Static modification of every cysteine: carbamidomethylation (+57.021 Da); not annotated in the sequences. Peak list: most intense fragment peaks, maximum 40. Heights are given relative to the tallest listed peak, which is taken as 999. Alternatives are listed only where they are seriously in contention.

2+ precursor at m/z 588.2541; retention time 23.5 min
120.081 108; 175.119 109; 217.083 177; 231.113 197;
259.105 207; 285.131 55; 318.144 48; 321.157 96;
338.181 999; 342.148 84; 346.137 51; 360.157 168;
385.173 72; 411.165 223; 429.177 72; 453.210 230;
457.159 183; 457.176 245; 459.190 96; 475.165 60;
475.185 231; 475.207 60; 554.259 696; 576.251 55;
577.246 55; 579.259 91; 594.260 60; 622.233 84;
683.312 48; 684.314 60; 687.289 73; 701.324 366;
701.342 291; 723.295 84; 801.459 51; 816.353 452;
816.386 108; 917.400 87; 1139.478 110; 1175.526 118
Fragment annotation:
y1 175.12
y2 338.18
y3 453.21
y4 554.26
y5 701.32
y6 816.35
y7 917.40
b2 259.11
b3 360.16
b4 475.19
b6 723.30
y2-NH3 321.16
y5-H2O 683.31
y5-NH3 684.31
b3-H2O 342.15
b4-H2O 457.18
a2 231.11
precursor-H2O 2+ 579.26
internal TD 217.08
imm(F) 120.08
Potential peptides:
#1 [Gln->pyro-Glu]-QFTDFTDYR 99%
Modified residues: cyclisation to pyroglutamate on the N-terminus; Molecular formula: C54H70N12O18; Monoisotopic mass: 1174.4931 Da; Error: +0.5 ppm; Intensity explained: 71%; Observed mass: 1174.494 Da

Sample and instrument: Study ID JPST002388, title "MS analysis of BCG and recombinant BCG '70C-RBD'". Recorded for this sample: organism: Mycobacterium bovis BCG; medium: Sauton medium; extract: SDS-PAGE gel band, in-gel trypsin digest. The proteins had been digested by trypsin. The mass spectrometer was TripleTOF 5600.